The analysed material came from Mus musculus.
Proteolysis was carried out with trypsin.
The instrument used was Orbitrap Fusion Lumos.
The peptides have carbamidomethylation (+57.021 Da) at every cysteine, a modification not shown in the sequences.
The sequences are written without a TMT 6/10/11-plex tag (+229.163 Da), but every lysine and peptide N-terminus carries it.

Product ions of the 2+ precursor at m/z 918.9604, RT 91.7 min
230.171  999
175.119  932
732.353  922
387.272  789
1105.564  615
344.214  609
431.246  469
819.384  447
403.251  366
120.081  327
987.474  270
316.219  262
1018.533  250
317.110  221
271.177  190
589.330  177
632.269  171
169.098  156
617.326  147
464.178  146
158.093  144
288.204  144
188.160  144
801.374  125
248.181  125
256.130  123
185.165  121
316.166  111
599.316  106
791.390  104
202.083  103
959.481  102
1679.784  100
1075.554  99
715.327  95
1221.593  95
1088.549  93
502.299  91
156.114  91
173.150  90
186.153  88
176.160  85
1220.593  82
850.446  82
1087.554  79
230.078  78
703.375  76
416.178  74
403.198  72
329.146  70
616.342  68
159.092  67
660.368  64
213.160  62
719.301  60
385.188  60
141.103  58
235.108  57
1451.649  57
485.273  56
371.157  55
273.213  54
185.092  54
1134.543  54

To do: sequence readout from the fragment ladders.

Precursor: m/z 918.9604; charge: 2+; neutral mass: 1835.906 Da.

Take water plus a proton (19.018) as the start and read the y series from the C-terminus:
y1 175.119: +156.101 = R
y2 288.204: +113.085 = L/I
y3 387.272: +99.068 = V
y4 502.299: +115.027 = D
y5 616.342: +114.043 = N
y6 703.375: +87.033 = S
y7 850.446: +147.071 = F
y9 1018.533: +168.087 = possibly A + P (order not shown)
y10 1105.564: +87.031 = S
y11 1220.593: +115.029 = D
Final y -> MH+: 616.32 = a gap, not read here

b series, N-terminal residue first, counted from a proton (1.007):
b1 344.214: +343.207 = N with the terminal +229.16
b2 431.246: +87.032 = S
b3 617.326: +186.080 = W
b4 732.353: +115.027 = D
b5 819.384: +87.031 = S
b7 987.474: +168.090 = possibly A + P (order not shown)
b8 1134.543: +147.069 = F

The steps fix NSWDS<gap 168.090>FSNDVLR, where a mass stands for residues that they leave open. L = Leu or Ile.

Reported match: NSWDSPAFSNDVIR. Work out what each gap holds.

PA accounts for the 168.090 gap (calc. 168.090).
The peptide's calculated mass is 1835.901 Da.

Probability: 99%
Annotated peaks:
175.12 → y1
288.20 → y2
387.27 → y3
502.30 → y4
616.34 → y5
703.38 → y6
850.45 → y7
1018.53 → y9
1105.56 → y10
1220.59 → y11
344.21 → b1
431.25 → b2
617.33 → b3
732.35 → b4
819.38 → b5
987.47 → b7
1134.54 → b8
158.09 → y1-17
271.18 → y2-17
485.27 → y4-17
1087.55 → y10-18
1088.55 → y10-17
599.32 → b3-18
715.33 → b4-17
801.37 → b5-18
316.22 → a1
403.25 → a2
589.33 → a3
791.39 → a5
959.48 → a7
141.10 → internal PA-28
169.10 → internal PA
185.09 → internal SP
185.17 → internal VI-28
202.08 → internal SN
213.16 → internal VI
230.08 → internal ND
235.11 → internal FS
256.13 → internal SPA
316.17 → internal PAF
317.11 → internal SND
329.15 → internal NDV
371.16 → internal DSPA
403.20 → internal SPAF
416.18 → internal SNDV
464.18 → internal FSND
632.27 → internal PAFSND
120.08 → immonium F
159.09 → immonium W
230.17 → cleaved tag
1221.59 → y11 13C